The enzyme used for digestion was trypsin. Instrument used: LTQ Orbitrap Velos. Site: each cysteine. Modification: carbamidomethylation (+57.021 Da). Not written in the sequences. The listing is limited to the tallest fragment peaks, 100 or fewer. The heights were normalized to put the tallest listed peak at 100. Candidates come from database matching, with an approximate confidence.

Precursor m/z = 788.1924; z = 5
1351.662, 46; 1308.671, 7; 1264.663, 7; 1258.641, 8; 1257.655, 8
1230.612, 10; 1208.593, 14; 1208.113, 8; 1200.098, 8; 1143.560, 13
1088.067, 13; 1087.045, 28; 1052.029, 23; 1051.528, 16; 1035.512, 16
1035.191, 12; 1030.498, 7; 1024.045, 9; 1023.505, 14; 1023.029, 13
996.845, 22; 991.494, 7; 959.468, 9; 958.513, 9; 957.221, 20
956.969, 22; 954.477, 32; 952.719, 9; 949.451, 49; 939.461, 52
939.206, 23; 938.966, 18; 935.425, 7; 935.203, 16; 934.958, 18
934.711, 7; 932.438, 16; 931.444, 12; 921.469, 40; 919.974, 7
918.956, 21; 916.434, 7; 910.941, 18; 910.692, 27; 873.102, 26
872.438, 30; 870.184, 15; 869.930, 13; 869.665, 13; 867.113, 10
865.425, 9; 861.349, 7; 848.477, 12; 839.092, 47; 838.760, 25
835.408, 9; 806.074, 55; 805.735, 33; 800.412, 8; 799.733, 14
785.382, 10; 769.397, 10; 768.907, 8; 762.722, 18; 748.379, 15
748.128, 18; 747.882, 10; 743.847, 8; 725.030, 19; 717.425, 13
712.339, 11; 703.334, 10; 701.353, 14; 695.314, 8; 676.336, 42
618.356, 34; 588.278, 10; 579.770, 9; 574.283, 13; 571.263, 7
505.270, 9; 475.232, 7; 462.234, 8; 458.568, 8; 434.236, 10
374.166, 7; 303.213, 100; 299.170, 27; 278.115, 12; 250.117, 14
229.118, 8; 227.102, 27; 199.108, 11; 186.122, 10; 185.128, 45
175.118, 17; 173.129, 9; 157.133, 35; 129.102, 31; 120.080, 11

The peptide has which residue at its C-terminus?
R, that is, arginine.

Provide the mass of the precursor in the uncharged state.
Applying (m/z − 1.00728) × 5 yields 3935.926 Da.

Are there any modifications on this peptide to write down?
None.

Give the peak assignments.
120.080 imm(F), 157.133 a2, 175.118 y1, 185.128 b2, 186.122 int GK, 199.108 int PE-CO, 227.102 int PE, 229.118 int VE, 250.117 int NY-CO, 278.115 int NY, 299.170 b3, 303.213 y2, 434.236 a4, 462.234 b4, 475.232 b8 2+, 505.270 y4, 574.283 int PEFTV, 579.770 b10-NH3 2+, 588.278 b10 2+, 618.356 y5, 676.336 y11 2+, 701.353 y19 3+, 703.334 b12-H2O 2+, 712.339 b12 2+, 717.425 y6, 725.030 y20 3+, 762.722 y21 3+, 768.907 y13 2+, 805.735 y22 3+, 806.074 y22 3+ isotope, 835.408 b7, 838.760 y23 3+, 839.092 y23 3+ isotope, 848.477 y7, 872.438 y24 3+, 918.956 y16 2+, 921.469 y25 3+, 931.444 b8-H2O, 932.438 b8-NH3, 949.451 b8, 954.477 y17 2+, 996.845 y27 3+, 1023.029 y18 2+, 1030.498 b28 3+, 1051.528 y19 2+, 1052.029 y19 2+ isotope, 1087.045 y20 2+, 1208.113 y22 2+, 1257.655 y23 2+, 1351.662 y11

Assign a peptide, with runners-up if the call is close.
LANYMNKNPEFTVEIAGHASNVGKPEYNMVLSDKR (very strong, 99%)